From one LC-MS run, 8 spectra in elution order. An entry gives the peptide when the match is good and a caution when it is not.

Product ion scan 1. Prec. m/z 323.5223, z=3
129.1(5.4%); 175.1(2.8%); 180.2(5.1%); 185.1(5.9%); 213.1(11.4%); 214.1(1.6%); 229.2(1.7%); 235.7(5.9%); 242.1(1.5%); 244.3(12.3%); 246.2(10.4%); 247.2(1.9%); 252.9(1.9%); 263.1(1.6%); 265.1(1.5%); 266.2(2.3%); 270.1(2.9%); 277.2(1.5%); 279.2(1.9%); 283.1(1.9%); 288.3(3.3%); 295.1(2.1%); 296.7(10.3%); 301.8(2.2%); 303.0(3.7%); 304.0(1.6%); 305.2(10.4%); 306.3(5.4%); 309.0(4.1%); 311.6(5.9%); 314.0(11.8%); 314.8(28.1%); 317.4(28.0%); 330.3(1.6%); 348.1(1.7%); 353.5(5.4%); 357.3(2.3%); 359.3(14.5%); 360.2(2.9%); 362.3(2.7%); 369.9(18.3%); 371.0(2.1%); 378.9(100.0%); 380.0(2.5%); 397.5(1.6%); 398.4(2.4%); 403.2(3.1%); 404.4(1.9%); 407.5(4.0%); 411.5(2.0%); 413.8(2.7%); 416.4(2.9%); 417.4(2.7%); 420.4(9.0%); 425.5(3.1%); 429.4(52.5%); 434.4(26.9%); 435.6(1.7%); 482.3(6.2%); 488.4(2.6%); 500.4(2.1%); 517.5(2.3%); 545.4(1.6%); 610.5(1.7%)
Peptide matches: none found
Neutral mass: 967.545 Da

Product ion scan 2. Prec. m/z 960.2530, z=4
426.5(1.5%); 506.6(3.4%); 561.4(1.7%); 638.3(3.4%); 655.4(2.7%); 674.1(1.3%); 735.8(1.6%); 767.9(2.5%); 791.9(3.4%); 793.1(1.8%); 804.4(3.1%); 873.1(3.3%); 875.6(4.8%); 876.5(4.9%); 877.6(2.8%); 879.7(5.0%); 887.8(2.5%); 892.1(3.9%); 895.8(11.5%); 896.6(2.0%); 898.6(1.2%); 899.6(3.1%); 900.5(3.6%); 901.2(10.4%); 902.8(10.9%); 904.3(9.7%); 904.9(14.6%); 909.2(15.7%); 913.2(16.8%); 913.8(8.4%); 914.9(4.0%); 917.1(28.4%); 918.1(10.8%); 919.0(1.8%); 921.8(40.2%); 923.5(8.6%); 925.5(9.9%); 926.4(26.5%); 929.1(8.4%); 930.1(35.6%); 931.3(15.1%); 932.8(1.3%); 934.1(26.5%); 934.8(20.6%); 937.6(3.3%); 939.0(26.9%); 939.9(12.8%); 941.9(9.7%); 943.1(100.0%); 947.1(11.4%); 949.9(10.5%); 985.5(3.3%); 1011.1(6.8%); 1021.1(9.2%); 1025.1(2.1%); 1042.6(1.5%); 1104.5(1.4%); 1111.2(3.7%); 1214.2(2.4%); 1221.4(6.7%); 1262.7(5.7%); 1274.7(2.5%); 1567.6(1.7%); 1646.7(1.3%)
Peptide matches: no reliable match
Neutral mass: 3836.983 Da

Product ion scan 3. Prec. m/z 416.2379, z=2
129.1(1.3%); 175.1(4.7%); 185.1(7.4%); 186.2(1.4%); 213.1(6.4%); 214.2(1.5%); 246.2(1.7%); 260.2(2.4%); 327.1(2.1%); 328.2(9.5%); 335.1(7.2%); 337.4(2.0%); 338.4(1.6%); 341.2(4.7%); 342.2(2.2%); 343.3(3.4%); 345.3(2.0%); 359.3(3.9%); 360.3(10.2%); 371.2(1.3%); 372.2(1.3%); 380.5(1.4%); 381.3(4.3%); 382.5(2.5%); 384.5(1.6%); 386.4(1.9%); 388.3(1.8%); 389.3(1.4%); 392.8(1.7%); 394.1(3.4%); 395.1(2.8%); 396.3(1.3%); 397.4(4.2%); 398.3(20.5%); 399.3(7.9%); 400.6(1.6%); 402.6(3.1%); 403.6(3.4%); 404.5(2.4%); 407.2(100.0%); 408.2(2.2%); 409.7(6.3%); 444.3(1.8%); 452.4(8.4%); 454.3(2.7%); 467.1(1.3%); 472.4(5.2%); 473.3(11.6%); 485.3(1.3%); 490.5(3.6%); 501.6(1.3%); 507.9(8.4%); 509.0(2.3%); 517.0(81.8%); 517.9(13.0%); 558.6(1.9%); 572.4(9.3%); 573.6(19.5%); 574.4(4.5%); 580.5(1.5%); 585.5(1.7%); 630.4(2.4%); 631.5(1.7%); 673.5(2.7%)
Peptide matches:
1. TGTVIGQR, likely, 75%
Neutral mass: 830.461 Da
Assigned peaks:
129.1(1.3%) ?; 175.1(4.7%) y1+; 185.1(7.4%) ?; 186.2(1.4%) ?; 213.1(6.4%) ?; 214.2(1.5%) ?; 246.2(1.7%) ?; 260.2(2.4%) b3+; 327.1(2.1%) ?; 328.2(9.5%) ?; 335.1(7.2%) ?; 337.4(2.0%) ?; 338.4(1.6%) ?; 341.2(4.7%) b4-H2O+; 342.2(2.2%) ?; 343.3(3.4%) y3-NH3+; 345.3(2.0%) ?; 359.3(3.9%) b4+; 360.3(10.2%) y3+; 371.2(1.3%) ?; 372.2(1.3%) ?; 380.5(1.4%) ?; 381.3(4.3%) ?; 382.5(2.5%) ?; 384.5(1.6%) ?; 386.4(1.9%) ?; 388.3(1.8%) ?; 389.3(1.4%) ?; 392.8(1.7%) ?; 394.1(3.4%) ?; 395.1(2.8%) ?; 396.3(1.3%) ?; 397.4(4.2%) ?; 398.3(20.5%) ?; 399.3(7.9%) ?; 400.6(1.6%) ?; 402.6(3.1%) ?; 403.6(3.4%) ?; 404.5(2.4%) ?; 407.2(100.0%) prec-H2O++; 408.2(2.2%) ?; 409.7(6.3%) ?; 444.3(1.8%) ?; 452.4(8.4%) ?; 454.3(2.7%) b5-H2O+; 467.1(1.3%) ?; 472.4(5.2%) b5+; 473.3(11.6%) y4+; 485.3(1.3%) ?; 490.5(3.6%) ?; 501.6(1.3%) ?; 507.9(8.4%) ?; 509.0(2.3%) ?; 517.0(81.8%) ?; 517.9(13.0%) ?; 558.6(1.9%) ?; 572.4(9.3%) y5+; 573.6(19.5%) ?; 574.4(4.5%) ?; 580.5(1.5%) ?; 585.5(1.7%) ?; 630.4(2.4%) ?; 631.5(1.7%) ?; 673.5(2.7%) y6+

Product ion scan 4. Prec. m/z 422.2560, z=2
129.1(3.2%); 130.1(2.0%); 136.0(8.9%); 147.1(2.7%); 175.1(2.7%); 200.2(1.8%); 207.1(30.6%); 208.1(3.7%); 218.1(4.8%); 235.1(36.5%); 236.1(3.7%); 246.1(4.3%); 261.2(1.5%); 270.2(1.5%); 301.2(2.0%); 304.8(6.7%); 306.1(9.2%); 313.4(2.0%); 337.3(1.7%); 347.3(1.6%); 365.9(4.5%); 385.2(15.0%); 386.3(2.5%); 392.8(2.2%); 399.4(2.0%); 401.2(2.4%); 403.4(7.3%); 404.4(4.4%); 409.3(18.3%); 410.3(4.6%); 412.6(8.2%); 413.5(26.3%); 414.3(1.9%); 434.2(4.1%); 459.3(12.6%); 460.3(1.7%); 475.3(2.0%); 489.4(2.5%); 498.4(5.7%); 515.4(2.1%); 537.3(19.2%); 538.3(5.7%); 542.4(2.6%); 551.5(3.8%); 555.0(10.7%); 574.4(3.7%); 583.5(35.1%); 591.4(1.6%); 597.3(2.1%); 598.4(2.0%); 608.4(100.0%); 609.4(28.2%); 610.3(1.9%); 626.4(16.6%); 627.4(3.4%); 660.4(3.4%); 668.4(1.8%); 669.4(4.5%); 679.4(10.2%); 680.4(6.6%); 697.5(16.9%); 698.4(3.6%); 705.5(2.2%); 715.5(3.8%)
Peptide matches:
1. RLDIQAK, likely, 65%
Neutral mass: 842.497 Da
Assigned peaks:
129.1(3.2%) ?; 130.1(2.0%) ?; 136.0(8.9%) ?; 147.1(2.7%) y1+; 175.1(2.7%) ?; 200.2(1.8%) ?; 207.1(30.6%) ?; 208.1(3.7%) ?; 218.1(4.8%) y2+; 235.1(36.5%) ?; 236.1(3.7%) ?; 246.1(4.3%) ?; 261.2(1.5%) ?; 270.2(1.5%) ?; 301.2(2.0%) ?; 304.8(6.7%) ?; 306.1(9.2%) ?; 313.4(2.0%) ?; 337.3(1.7%) ?; 347.3(1.6%) ?; 365.9(4.5%) ?; 385.2(15.0%) b3+; 386.3(2.5%) b3+ isotope; 392.8(2.2%) ?; 399.4(2.0%) ?; 401.2(2.4%) ?; 403.4(7.3%) ?; 404.4(4.4%) ?; 409.3(18.3%) ?; 410.3(4.6%) ?; 412.6(8.2%) ?; 413.5(26.3%) prec-H2O++; 414.3(1.9%) ?; 434.2(4.1%) ?; 459.3(12.6%) y4+; 460.3(1.7%) y4+ isotope; 475.3(2.0%) ?; 489.4(2.5%) ?; 498.4(5.7%) b4+; 515.4(2.1%) ?; 537.3(19.2%) ?; 538.3(5.7%) ?; 542.4(2.6%) ?; 551.5(3.8%) ?; 555.0(10.7%) ?; 574.4(3.7%) y5+; 583.5(35.1%) ?; 591.4(1.6%) ?; 597.3(2.1%) ?; 598.4(2.0%) ?; 608.4(100.0%) b5-H2O+; 609.4(28.2%) ?; 610.3(1.9%) ?; 626.4(16.6%) b5+; 627.4(3.4%) b5+ isotope; 660.4(3.4%) ?; 668.4(1.8%) ?; 669.4(4.5%) ?; 679.4(10.2%) b6-H2O+; 680.4(6.6%) ?; 697.5(16.9%) b6+; 698.4(3.6%) b6+ isotope; 705.5(2.2%) ?; 715.5(3.8%) ?

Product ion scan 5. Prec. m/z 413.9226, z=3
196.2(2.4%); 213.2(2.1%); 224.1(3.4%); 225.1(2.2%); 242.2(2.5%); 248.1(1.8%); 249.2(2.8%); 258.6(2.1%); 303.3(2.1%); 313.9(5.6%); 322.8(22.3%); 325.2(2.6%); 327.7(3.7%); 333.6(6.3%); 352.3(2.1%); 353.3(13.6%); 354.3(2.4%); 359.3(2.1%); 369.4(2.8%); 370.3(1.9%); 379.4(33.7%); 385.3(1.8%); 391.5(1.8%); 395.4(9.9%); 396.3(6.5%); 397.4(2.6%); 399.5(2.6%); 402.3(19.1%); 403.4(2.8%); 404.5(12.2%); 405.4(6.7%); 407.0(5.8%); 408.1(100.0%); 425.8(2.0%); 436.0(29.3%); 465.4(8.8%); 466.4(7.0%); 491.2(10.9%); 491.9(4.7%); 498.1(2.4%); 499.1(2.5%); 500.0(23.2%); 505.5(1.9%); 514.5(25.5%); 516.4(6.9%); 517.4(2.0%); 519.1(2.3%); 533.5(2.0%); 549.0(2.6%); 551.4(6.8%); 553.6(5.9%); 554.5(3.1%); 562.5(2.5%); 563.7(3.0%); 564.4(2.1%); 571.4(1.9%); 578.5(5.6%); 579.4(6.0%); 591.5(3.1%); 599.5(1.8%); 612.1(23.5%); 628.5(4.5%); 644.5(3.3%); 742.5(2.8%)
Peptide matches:
1. QLQLLQNVKR, near certain, 99%
Theoretical neutral mass: 1238.7459 Da
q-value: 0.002
Neutral mass: 1238.746 Da
Assigned peaks:
196.2(2.4%) ?; 213.2(2.1%) ?; 224.1(3.4%) ?; 225.1(2.2%) ?; 242.2(2.5%) b2+; 248.1(1.8%) ?; 249.2(2.8%) ?; 258.6(2.1%) ?; 303.3(2.1%) y2+; 313.9(5.6%) ?; 322.8(22.3%) y5++; 325.2(2.6%) ?; 327.7(3.7%) ?; 333.6(6.3%) ?; 352.3(2.1%) ?; 353.3(13.6%) b3-NH3+; 354.3(2.4%) b3-NH3+ isotope; 359.3(2.1%) ?; 369.4(2.8%) ?; 370.3(1.9%) ?; 379.4(33.7%) y6++; 385.3(1.8%) ?; 391.5(1.8%) ?; 395.4(9.9%) ?; 396.3(6.5%) ?; 397.4(2.6%) ?; 399.5(2.6%) ?; 402.3(19.1%) y3+; 403.4(2.8%) y3+ isotope; 404.5(12.2%) ?; 405.4(6.7%) ?; 407.0(5.8%) ?; 408.1(100.0%) prec-H2O+++; 425.8(2.0%) ?; 436.0(29.3%) y7++; 465.4(8.8%) b4-H2O+; 466.4(7.0%) ?; 491.2(10.9%) ?; 491.9(4.7%) ?; 498.1(2.4%) ?; 499.1(2.5%) ?; 500.0(23.2%) y8++; 505.5(1.9%) ?; 514.5(25.5%) ?; 516.4(6.9%) y4+; 517.4(2.0%) y4+ isotope; 519.1(2.3%) ?; 533.5(2.0%) ?; 549.0(2.6%) ?; 551.4(6.8%) ?; 553.6(5.9%) ?; 554.5(3.1%) ?; 562.5(2.5%) ?; 563.7(3.0%) ?; 564.4(2.1%) ?; 571.4(1.9%) ?; 578.5(5.6%) ?; 579.4(6.0%) ?; 591.5(3.1%) ?; 599.5(1.8%) ?; 612.1(23.5%) ?; 628.5(4.5%) ?; 644.5(3.3%) y5+; 742.5(2.8%) ?

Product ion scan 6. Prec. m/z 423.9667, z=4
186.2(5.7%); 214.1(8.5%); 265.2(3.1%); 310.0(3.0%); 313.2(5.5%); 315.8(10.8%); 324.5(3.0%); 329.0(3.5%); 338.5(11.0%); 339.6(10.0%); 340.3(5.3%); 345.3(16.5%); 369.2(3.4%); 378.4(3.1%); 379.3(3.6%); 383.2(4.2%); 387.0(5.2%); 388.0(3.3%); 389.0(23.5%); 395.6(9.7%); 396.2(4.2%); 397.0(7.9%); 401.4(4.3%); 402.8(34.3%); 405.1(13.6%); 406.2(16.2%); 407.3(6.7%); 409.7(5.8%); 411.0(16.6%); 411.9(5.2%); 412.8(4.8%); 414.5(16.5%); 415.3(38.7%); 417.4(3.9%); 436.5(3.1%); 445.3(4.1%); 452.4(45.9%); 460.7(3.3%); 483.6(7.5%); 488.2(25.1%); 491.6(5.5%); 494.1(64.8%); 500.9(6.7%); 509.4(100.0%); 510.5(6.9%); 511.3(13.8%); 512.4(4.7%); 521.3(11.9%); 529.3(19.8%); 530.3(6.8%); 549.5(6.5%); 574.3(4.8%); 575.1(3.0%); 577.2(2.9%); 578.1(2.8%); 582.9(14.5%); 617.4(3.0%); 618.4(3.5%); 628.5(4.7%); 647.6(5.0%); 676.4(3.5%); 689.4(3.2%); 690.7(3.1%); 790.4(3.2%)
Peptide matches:
1. NVVSEFNVDPTESKK, near certain, 99%
Theoretical neutral mass: 1691.8366 Da
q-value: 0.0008
Neutral mass: 1691.838 Da
Assigned peaks:
186.2(5.7%) a2+; 214.1(8.5%) b2+; 265.2(3.1%) ?; 310.0(3.0%) ?; 313.2(5.5%) b3+; 315.8(10.8%) ?; 324.5(3.0%) ?; 329.0(3.5%) ?; 338.5(11.0%) ?; 339.6(10.0%) ?; 340.3(5.3%) ?; 345.3(16.5%) y6++ or y3-NH3+; 369.2(3.4%) ?; 378.4(3.1%) ?; 379.3(3.6%) ?; 383.2(4.2%) ?; 387.0(5.2%) ?; 388.0(3.3%) ?; 389.0(23.5%) y10+++; 395.6(9.7%) b7++; 396.2(4.2%) ?; 397.0(7.9%) ?; 401.4(4.3%) ?; 402.8(34.3%) y7++; 405.1(13.6%) ?; 406.2(16.2%) ?; 407.3(6.7%) ?; 409.7(5.8%) ?; 411.0(16.6%) ?; 411.9(5.2%) ?; 412.8(4.8%) ?; 414.5(16.5%) ?; 415.3(38.7%) ?; 417.4(3.9%) ?; 436.5(3.1%) ?; 445.3(4.1%) ?; 452.4(45.9%) y8++; 460.7(3.3%) ?; 483.6(7.5%) ?; 488.2(25.1%) ?; 491.6(5.5%) ?; 494.1(64.8%) y13+++ or b9-H2O++; 500.9(6.7%) ?; 509.4(100.0%) y9++; 510.5(6.9%) ?; 511.3(13.8%) b5-H2O+; 512.4(4.7%) b5-H2O+ isotope; 521.3(11.9%) ?; 529.3(19.8%) b5+; 530.3(6.8%) b5+ isotope; 549.5(6.5%) ?; 574.3(4.8%) ?; 575.1(3.0%) ?; 577.2(2.9%) ?; 578.1(2.8%) ?; 582.9(14.5%) y10++; 617.4(3.0%) ?; 618.4(3.5%) ?; 628.5(4.7%) ?; 647.6(5.0%) ?; 676.4(3.5%) b6+; 689.4(3.2%) y6+; 690.7(3.1%) ?; 790.4(3.2%) b7+

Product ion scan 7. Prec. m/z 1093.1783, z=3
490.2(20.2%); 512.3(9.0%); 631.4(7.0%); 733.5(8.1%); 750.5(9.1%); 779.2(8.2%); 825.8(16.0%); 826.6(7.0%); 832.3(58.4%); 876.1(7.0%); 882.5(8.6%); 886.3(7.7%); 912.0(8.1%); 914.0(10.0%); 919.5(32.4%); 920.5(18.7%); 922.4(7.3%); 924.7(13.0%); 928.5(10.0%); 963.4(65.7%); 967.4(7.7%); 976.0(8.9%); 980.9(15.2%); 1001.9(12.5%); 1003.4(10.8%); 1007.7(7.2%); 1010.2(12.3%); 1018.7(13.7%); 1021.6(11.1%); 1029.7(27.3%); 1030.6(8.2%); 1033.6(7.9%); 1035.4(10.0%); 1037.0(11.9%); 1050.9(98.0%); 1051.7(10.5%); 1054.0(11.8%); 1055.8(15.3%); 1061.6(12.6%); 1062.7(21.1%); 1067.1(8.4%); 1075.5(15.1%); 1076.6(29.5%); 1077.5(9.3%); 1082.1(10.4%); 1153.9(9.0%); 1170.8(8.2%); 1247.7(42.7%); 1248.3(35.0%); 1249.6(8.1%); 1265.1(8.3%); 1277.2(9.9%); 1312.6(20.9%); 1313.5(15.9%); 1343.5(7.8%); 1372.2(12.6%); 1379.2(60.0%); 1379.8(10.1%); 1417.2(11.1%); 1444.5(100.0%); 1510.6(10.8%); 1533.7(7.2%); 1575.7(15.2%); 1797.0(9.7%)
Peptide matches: no peptide assigned
Neutral mass: 3276.513 Da

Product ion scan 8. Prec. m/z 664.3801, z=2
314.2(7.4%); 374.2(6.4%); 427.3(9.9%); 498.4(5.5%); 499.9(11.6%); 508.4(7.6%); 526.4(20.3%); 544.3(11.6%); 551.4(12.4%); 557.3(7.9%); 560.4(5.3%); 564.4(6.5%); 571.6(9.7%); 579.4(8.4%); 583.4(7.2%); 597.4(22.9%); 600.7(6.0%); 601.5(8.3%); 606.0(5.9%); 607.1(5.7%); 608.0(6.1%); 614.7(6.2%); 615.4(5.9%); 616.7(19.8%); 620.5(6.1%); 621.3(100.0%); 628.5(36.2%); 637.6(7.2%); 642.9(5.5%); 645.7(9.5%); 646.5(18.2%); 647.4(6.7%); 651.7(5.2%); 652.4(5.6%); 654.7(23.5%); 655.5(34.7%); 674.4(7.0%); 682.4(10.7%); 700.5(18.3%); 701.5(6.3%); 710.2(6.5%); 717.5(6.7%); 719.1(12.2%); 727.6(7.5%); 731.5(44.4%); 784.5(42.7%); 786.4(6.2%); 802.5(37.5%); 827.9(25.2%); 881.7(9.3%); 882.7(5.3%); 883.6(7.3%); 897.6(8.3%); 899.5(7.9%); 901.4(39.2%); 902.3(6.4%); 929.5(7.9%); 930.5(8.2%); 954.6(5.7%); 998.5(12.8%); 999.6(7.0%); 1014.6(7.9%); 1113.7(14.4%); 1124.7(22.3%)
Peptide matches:
1. SLLIVAGNDAGLGK, near certain, 99%
Theoretical neutral mass: 1326.7507 Da
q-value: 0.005
Neutral mass: 1326.746 Da
Assigned peaks:
314.2(7.4%) b3+; 374.2(6.4%) y4+; 427.3(9.9%) b4+; 498.4(5.5%) a5+; 499.9(11.6%) ?; 508.4(7.6%) b5-H2O+; 526.4(20.3%) b5+; 544.3(11.6%) ?; 551.4(12.4%) ?; 557.3(7.9%) ?; 560.4(5.3%) y6+; 564.4(6.5%) y12++; 571.6(9.7%) ?; 579.4(8.4%) b6-H2O+; 583.4(7.2%) ?; 597.4(22.9%) b6+; 600.7(6.0%) ?; 601.5(8.3%) ?; 606.0(5.9%) ?; 607.1(5.7%) ?; 608.0(6.1%) ?; 614.7(6.2%) ?; 615.4(5.9%) ?; 616.7(19.8%) ?; 620.5(6.1%) ?; 621.3(100.0%) y13++; 628.5(36.2%) ?; 637.6(7.2%) ?; 642.9(5.5%) ?; 645.7(9.5%) ?; 646.5(18.2%) ?; 647.4(6.7%) ?; 651.7(5.2%) ?; 652.4(5.6%) ?; 654.7(23.5%) ?; 655.5(34.7%) prec-H2O++; 674.4(7.0%) y7+; 682.4(10.7%) ?; 700.5(18.3%) ?; 701.5(6.3%) ?; 710.2(6.5%) ?; 717.5(6.7%) ?; 719.1(12.2%) ?; 727.6(7.5%) ?; 731.5(44.4%) y8+; 784.5(42.7%) ?; 786.4(6.2%) ?; 802.5(37.5%) y9+; 827.9(25.2%) ?; 881.7(9.3%) ?; 882.7(5.3%) ?; 883.6(7.3%) ?; 897.6(8.3%) ?; 899.5(7.9%) ?; 901.4(39.2%) y10+; 902.3(6.4%) y10+ isotope; 929.5(7.9%) ?; 930.5(8.2%) ?; 954.6(5.7%) b10+; 998.5(12.8%) ?; 999.6(7.0%) ?; 1014.6(7.9%) y11+; 1113.7(14.4%) ?; 1124.7(22.3%) b12+

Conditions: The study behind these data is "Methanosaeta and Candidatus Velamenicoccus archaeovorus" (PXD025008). Sample details: run type: fraction series; organism: Methanosaeta and Candidatus Velamenicoccus archaeovorus (enrichment culture); material: cells; medium: methanogenic medium with limonene as carbon source; fraction: gel slice 10. Digestion: trypsin. Instrument = LTQ Orbitrap Velos; fragmentation = CID. Fragment tolerance: 0.5 m/z.